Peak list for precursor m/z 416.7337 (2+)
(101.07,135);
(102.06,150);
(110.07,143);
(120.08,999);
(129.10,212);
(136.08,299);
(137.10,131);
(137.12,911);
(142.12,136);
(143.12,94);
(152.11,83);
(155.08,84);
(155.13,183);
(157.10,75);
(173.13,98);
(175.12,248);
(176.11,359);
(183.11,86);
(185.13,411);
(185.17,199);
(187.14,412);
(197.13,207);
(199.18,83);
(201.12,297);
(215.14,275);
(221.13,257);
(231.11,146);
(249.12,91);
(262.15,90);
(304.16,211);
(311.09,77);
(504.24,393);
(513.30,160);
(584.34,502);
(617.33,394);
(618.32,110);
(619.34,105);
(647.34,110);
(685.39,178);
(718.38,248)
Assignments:
185.13  y1 +R[Label:13C(6)15N(4)]
513.30  y4 +SIQ
584.34  y5 +A
685.39  y6 +T
249.12  b2 +FT
231.11  b2-H2O
221.13  a2
101.07  imm(Q)
120.08  imm(F)
Candidate peptides:
1. FTASIQR[Label:13C(6)15N(4)] - 85%
2. LTIAEER selected as M+1 - 10%
Elemental formula: C30[13C]6H59N7[15N]4O11
Error: +6.0 ppm
Backbone bonds with an ion: 4 of 6
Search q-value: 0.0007
From protein: Structural maintenance of chromosomes protein 4 (SMC4, Q9NTJ3)
Position in protein: 821-827

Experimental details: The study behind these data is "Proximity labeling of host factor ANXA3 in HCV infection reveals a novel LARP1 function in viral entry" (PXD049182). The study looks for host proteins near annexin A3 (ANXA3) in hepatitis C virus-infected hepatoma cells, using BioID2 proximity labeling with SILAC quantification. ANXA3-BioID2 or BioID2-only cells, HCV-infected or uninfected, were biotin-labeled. Sample details: organism: Homo sapiens; hepatitis C virus; strain: Huh7.5; material: cell lysate streptavidin pull-down; extract: biotinylated proteins, streptavidin enrichment, in-gel trypsin digest. Enzyme used for proteolysis: trypsin. MS2 spectra: HCD, acquired on Q Exactive.